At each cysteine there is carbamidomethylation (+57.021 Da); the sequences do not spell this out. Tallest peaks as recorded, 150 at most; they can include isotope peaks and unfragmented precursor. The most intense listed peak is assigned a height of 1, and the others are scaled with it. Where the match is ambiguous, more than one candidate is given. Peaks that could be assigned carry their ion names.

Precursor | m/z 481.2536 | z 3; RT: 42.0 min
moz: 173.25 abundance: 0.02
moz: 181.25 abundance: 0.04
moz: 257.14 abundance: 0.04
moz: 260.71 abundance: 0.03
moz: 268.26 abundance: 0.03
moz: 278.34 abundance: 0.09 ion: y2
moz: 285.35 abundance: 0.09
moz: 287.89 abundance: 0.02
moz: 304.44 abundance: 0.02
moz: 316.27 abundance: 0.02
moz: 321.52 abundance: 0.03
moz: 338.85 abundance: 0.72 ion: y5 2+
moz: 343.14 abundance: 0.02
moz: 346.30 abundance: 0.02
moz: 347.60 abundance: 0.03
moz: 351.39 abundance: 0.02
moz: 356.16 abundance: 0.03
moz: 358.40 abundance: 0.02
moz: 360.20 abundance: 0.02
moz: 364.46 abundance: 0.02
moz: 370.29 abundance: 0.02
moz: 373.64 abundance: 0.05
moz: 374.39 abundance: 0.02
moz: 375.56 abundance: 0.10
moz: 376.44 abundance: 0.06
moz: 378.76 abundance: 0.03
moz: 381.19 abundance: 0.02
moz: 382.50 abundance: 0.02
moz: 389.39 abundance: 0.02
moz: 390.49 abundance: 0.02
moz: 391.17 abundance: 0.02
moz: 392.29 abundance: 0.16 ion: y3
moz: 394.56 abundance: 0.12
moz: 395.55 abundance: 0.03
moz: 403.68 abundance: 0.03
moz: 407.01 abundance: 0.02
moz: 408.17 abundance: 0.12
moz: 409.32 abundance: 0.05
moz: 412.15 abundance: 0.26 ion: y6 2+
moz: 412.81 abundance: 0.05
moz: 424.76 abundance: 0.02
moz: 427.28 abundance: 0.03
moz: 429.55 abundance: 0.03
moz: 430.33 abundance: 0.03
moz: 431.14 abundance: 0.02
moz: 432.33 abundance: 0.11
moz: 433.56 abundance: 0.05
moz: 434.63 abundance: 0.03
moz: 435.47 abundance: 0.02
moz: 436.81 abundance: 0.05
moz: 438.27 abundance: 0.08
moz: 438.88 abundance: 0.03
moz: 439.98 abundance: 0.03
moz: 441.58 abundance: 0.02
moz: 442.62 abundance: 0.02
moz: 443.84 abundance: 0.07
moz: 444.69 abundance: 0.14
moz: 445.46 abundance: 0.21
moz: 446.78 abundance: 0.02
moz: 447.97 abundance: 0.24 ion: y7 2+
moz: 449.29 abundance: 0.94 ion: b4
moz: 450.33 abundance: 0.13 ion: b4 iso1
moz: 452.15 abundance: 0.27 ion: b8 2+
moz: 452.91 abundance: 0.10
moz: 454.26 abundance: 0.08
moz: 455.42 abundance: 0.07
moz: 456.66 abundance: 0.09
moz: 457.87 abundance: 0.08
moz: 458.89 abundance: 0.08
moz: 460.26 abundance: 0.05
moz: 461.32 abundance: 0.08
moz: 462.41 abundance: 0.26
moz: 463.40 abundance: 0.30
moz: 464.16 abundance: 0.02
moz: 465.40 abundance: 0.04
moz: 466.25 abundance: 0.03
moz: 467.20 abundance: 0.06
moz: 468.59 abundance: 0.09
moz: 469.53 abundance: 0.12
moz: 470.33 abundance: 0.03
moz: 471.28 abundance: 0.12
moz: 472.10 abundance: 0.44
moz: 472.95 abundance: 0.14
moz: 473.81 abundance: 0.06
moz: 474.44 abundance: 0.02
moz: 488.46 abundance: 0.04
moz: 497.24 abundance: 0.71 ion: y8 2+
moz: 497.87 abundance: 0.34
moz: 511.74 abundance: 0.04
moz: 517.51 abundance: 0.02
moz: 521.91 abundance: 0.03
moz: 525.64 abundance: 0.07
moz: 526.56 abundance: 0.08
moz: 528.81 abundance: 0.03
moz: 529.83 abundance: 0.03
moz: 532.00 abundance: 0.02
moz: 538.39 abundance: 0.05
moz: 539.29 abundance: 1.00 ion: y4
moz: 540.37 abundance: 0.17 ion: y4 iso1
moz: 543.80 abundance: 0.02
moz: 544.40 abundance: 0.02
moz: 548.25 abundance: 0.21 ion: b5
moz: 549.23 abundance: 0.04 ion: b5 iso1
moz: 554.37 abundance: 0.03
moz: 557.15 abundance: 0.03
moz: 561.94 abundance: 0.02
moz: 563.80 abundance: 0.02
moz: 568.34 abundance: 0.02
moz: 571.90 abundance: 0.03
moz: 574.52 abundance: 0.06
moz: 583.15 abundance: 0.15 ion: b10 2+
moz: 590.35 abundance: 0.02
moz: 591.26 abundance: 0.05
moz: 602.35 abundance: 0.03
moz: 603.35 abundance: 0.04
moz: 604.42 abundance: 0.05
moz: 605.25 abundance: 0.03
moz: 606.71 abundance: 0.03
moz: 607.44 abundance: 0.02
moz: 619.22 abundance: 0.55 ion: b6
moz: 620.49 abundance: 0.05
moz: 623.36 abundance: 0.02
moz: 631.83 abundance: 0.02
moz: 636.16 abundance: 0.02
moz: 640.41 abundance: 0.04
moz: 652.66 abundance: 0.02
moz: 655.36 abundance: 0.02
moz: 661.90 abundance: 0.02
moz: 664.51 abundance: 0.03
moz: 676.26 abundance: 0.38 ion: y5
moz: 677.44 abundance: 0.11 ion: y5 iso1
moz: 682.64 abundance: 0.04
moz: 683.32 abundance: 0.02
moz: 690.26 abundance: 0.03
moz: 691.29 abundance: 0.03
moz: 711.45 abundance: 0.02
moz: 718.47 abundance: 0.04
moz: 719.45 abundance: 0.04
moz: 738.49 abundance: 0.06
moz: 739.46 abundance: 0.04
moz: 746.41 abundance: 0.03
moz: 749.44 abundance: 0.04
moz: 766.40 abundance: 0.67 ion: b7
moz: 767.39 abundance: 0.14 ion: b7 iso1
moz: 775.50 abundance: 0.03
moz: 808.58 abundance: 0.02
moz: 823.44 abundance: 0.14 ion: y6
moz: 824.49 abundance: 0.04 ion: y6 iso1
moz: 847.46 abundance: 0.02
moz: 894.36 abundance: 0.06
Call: R(+6)GNDVAFHFNPR(+6)
ID confidence: 99%
Modified residues: a heavy SILAC label on R1 and a heavy SILAC label on R12
Molecular formula: C51[13C]12H92N22O17
Matched intensity: 51%
Bond coverage: 7 of 11
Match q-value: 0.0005
Source protein: Galectin-3 (Lgals3, P16110)
Location: 165-176

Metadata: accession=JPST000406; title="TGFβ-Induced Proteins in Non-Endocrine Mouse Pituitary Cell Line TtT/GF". Sample from Mus musculus. Sample conditions: strain: TtT/GF; material: cultured cells; silac mix: vehicle (light) and SB431542 TGFβ receptor I inhibitor (heavy); fraction: fraction 24. Proteins were digested with trypsin. Instrument: LTQ Orbitrap. Fragment masses are of low resolution, good to about 0.5 m/z.